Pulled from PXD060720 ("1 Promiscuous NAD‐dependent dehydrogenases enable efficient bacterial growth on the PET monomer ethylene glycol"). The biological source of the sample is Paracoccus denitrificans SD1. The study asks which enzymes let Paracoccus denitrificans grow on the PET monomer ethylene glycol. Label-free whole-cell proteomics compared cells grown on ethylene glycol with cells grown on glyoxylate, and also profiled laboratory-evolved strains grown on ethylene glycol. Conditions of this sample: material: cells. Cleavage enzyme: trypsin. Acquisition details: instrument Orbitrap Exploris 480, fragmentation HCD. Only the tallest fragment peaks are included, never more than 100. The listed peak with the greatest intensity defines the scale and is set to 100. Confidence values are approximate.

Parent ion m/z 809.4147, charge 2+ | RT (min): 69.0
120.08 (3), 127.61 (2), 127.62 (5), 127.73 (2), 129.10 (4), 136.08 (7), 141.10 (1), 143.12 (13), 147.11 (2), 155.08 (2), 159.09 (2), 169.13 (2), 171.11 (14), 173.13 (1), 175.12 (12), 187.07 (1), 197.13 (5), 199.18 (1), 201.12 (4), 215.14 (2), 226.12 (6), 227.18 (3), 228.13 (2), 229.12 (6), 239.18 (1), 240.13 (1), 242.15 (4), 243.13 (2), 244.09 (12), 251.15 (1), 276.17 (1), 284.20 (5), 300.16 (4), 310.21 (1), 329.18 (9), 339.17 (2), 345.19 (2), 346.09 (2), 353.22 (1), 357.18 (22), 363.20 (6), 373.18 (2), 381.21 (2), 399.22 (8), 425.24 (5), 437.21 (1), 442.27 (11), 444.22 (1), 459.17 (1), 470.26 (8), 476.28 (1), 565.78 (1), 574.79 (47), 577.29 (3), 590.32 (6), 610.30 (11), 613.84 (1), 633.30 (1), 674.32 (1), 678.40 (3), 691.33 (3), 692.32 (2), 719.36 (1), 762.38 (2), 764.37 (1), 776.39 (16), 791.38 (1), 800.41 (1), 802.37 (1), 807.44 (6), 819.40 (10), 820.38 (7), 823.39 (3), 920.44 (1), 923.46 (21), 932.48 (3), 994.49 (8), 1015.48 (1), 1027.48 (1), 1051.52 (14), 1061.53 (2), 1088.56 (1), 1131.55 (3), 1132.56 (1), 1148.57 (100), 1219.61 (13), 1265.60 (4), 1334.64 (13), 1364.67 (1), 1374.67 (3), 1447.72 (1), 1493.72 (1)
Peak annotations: 175.12 (y1 +R) | 276.17 (y2 +T) | 363.20 (y3 +S) | 476.28 (y4 +I) | 590.32 (y5 +N) | 719.36 (y6 +E) | 776.39 (y7 +G) | 923.46 (y8 +F) | 994.49 (y9 +A) | 1051.52 (y10 +G) | 1148.57 (y11 +P) | 574.79 (y11++) | 1219.61 (y12 +A) | 610.30 (y12++) | 1334.64 (y13 +D) | 1447.72 (y14 +L) | 171.11 (b2 +GL) | 284.20 (b3 +L) | 399.22 (b4 +D) | 470.26 (b5 +A) | 345.19 (y3-H2O) | 1131.55 (y11-NH3) | 565.78 (y11-H2O++) | 381.21 (b4-H2O) | 143.12 (a2) | 442.27 (a5) | 800.41 (p-H2O++) | 155.08 (int(PG)) | 173.13 (int(IS-CO)) | 187.07 (int(DA)) | 199.18 (int(LL-CO)) | 201.12 (int(IS)) | 226.12 (int(APG)) | 227.18 (int(LL)) | 228.13 (int(NI)) | 229.12 (int(LD)) | 244.09 (int(EN)) | 300.16 (int(LDA)) | 339.17 (int(ENI-H2O)) | 357.18 (int(ENI)) | 373.18 (int(PGAF)) | 120.08 (immonium F)
Best candidate: GLLDAPGAFGENISTR (prob. 0.99)
Formula: C70H112N20O24
Monoisotopic mass: 1616.8158 Da
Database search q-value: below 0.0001
Protein: MOSC domain containing protein (Pden_4456, A1BAH6)
Taxon: Paracoccus denitrificans
Measured neutral mass: 1616.815 Da